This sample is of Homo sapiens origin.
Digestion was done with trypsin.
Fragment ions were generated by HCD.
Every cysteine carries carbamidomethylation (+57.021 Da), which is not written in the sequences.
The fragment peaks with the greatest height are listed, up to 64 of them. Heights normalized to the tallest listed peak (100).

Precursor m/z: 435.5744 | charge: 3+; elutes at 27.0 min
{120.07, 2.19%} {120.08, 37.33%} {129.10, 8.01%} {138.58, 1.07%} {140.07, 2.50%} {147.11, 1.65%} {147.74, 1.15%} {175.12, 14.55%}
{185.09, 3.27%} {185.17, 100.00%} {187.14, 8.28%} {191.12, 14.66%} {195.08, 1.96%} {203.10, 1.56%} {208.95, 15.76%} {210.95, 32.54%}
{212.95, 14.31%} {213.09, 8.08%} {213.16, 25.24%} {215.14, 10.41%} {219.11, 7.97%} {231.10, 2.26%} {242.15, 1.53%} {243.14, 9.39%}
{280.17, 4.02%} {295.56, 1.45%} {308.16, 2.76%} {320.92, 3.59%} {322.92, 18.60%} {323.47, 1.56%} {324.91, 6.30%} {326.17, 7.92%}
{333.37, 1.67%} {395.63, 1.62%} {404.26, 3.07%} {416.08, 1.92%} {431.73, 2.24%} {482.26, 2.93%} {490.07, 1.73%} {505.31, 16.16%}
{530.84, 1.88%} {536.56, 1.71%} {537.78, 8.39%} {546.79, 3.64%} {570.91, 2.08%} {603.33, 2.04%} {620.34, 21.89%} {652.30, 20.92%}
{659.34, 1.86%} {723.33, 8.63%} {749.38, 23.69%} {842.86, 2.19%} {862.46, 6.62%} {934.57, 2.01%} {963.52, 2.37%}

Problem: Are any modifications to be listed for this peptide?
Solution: Yes, list deamidation on Q3.

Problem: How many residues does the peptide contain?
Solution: Peptide length = 11 residues.

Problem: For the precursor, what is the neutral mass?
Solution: 1303.701 Da [(m/z − 1.00728) × 3].

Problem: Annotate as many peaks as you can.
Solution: 175.12 (y1), 404.26 (y3), 505.31 (y4), 620.34 (y5), 749.38 (y6), 862.46 (y7), 431.73 (y7 2+), 963.52 (y8), 482.26 (y8 2+), 546.79 (y9 2+), 603.33 (y10 2+), 213.16 (b2), 537.78 (y9-H2O 2+), 185.17 (a2), 185.09 (internal-TT-H2O), 187.14 (internal-TL-CO), 203.10 (internal-TT), 213.09 (internal-Q(deam)T-H2O), 215.14 (internal-TL), 231.10 (internal-Q(deam)T), 243.14 (internal-IQ(deam))

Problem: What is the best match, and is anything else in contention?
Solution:
* VIQ(deam)TLEDTTKR [99%]

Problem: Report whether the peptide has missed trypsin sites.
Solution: 1 in total, after K10.

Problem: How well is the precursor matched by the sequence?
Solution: Referenced to the computed m/z of 435.5734, the error is +2.3 ppm.